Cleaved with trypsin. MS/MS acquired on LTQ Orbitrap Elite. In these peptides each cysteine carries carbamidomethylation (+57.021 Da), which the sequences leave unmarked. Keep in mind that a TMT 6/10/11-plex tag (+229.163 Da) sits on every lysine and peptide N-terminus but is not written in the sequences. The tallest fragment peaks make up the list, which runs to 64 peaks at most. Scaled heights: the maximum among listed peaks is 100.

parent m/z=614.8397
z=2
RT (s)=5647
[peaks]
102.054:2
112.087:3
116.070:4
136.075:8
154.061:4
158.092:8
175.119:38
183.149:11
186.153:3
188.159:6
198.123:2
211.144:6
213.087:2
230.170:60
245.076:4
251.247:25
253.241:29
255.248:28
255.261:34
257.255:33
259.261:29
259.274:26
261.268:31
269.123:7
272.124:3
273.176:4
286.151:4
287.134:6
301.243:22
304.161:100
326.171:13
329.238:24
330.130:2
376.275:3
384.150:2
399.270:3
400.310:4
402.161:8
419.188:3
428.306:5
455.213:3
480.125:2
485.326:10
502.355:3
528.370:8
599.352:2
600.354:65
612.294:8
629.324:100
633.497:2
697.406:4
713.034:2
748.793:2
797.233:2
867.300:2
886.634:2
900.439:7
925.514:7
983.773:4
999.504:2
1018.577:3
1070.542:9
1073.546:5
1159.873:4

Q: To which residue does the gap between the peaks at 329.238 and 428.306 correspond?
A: The separation is 99.068, consistent with valine (V) at residue mass 99.068.

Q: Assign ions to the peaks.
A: y1+ +R at 175.119; y2+ +E at 304.161; y3+ +D at 419.188; y5+ +PI at 629.324; y8+ +VGD at 900.439; b1+ +V at 329.238; b2+ +V at 428.306; b3+ +G at 485.326; b4+ +D at 600.354; b5+ +P at 697.406; b7+ +ID at 925.514; y1-NH3+ at 158.092; y2-H2O+ at 286.151; y2-NH3+ at 287.134; y3-NH3+ at 402.161; y5-NH3+ at 612.294; a1+ at 301.243; a2+ at 400.310; PI-CO internal at 183.149; PI internal at 211.144; DP internal at 213.087; DE internal at 245.076; VGD internal at 272.124; DPI internal at 326.171; PIDE internal at 455.213; immonium E at 102.054; immonium R-NH3 at 112.087; whole tag at 230.170

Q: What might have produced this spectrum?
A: VVGDPIDER (near certain)